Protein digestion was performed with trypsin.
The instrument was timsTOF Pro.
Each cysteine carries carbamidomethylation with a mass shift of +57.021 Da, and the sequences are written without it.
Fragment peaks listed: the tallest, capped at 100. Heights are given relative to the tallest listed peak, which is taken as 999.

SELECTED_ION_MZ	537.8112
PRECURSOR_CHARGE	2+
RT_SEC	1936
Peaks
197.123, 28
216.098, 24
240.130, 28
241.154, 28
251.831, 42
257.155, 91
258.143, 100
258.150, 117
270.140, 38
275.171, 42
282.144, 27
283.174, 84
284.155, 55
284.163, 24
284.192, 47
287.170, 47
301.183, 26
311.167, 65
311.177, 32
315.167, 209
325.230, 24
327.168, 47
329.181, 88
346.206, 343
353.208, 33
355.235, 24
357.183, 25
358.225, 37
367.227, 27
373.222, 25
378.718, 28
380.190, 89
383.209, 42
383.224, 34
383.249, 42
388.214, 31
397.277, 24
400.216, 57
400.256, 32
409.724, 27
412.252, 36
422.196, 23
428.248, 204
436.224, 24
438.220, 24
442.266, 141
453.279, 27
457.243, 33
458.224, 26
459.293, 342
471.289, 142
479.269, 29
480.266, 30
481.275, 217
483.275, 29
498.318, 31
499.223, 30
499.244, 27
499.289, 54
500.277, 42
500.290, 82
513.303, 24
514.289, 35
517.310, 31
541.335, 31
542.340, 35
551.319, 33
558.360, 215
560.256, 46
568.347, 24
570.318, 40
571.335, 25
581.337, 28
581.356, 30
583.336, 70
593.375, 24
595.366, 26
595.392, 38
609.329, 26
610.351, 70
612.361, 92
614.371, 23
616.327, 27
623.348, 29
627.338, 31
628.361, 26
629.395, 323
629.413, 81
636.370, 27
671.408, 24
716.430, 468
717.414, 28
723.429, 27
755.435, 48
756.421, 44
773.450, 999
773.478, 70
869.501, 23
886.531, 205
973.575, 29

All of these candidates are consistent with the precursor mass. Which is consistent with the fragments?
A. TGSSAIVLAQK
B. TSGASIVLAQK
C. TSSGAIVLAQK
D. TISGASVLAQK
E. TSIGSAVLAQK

Answer: E
In terms of matched b and y ions, the counts are 6 for A, 7 for B, 8 for C, 8 for D and 10 for E.

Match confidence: 0.99
Fragment matches: int. GSA = 216.098; y2-NH3 = 258.143; y2 = 275.171; b3-H2O = 284.163; int. GSAV = 315.167; y3-NH3 = 329.181; y3 = 346.206; int. AVLA = 355.235; y8-NH3++ = 378.718; int. VLAQ = 412.252; y4-NH3 = 442.266; y4 = 459.293; b6-H2O = 499.244; y5-NH3 = 541.335; y5 = 558.360; y6-NH3 = 612.361; b7 = 616.327; y6 = 629.395; y7 = 716.430; y8-H2O = 755.435; y8-NH3 = 756.421; y8 = 773.450; y9-NH3 = 869.501; y9 = 886.531; y10 = 973.575